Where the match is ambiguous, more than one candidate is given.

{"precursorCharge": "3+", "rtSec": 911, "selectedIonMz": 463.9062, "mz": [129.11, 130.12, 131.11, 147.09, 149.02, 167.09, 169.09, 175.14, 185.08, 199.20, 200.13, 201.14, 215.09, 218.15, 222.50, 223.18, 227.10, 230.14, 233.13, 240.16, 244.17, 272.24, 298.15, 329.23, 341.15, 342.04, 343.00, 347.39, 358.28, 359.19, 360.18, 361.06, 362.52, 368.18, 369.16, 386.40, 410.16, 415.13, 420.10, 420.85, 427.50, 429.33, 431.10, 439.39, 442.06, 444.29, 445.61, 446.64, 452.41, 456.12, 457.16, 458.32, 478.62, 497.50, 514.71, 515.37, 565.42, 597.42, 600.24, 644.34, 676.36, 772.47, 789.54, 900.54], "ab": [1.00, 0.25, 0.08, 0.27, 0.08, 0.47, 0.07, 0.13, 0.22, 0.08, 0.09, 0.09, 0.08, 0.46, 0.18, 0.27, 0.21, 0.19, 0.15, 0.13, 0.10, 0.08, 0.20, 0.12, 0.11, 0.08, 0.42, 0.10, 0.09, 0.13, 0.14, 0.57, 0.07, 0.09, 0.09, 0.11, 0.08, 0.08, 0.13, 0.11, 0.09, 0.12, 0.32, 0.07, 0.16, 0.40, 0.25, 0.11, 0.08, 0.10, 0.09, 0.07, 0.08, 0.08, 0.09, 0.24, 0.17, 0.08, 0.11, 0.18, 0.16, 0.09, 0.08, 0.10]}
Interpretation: EMTKQKEAPEAK
Confidence in the match: confident, 99%
Lower-ranked matches: -
PTMs: none | Molecular formula: C58H100N16O21S | Calculated monoisotopic mass: 1388.6970 Da | Bond coverage: 9 of 11 | Source protein: Nucleolin (Ncl, P09405) | Residues: 285-296 | Taxon: Mus musculus | Neutral mass: 1388.697 Da | Order not shown by the fragments: E1-M2, P9-E10
Annotated peaks:
129.11  y1-H2O
147.09  y1
200.13  y2-H2O
218.15  y2
233.13  a2
329.23  y3-H2O
429.33  b7-H2O 2+
444.29  y4
514.71  y9 2+
515.37  y5
565.42  y10 2+
644.34  y6
772.47  y7
900.54  y8

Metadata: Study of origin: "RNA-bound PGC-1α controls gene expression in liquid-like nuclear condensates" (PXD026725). Sampled organism(s): Mus musculus. The sample was digested using trypsin. Expect fragment mass errors of up to 0.5 m/z.